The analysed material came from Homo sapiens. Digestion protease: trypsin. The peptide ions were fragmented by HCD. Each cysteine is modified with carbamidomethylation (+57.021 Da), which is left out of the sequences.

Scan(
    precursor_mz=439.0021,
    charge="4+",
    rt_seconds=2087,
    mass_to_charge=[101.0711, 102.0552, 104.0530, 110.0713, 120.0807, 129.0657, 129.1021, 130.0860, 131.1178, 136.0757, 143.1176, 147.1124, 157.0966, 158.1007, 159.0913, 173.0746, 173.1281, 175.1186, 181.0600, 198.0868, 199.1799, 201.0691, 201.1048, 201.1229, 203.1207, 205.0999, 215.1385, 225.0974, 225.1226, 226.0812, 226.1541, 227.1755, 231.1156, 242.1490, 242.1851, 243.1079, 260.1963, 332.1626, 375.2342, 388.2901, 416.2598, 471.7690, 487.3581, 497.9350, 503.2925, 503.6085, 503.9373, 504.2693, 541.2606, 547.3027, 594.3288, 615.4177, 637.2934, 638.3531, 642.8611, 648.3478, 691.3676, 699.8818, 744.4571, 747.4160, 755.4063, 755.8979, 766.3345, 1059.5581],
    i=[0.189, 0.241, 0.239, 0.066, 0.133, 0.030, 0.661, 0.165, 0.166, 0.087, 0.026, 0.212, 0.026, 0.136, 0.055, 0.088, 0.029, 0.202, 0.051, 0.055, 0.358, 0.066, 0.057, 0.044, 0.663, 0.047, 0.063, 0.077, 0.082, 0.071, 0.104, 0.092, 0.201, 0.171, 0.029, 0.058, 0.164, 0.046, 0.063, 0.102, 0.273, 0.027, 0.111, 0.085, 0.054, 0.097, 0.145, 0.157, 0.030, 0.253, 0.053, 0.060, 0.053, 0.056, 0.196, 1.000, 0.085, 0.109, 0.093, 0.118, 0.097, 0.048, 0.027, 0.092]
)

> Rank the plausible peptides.
  LLQNPKDAEEQVKLK, 99%

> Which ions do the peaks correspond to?
147.11	y1+ +K
260.20	y2+ +L
388.29	y3+ +K
487.36	y4+ +V
615.42	y5+ +Q
744.46	y6+ +E
1059.56	y9+ +DAE
594.33	y10++ +K
642.86	y11++ +P
699.88	y12++ +N
547.30	y14+++ +LQ
227.18	b2+ +LL
129.10	y1-H2O+
130.09	y1-NH3+
242.19	y2-H2O+
691.37	y12-NH3++
755.41	y13-NH3++
199.18	a2+
541.26	int PKDAE
101.07	Imm-Q
102.06	Imm-E

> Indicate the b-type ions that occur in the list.
b2.

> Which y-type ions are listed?
y1, y2, y3, y4, y5, y6, y9, y10, y11, y12 and y14.

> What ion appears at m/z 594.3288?
m/z 594.3288 is identified as y10++, representing the last 10 residues (KDAEEQVKLK), charge 2+.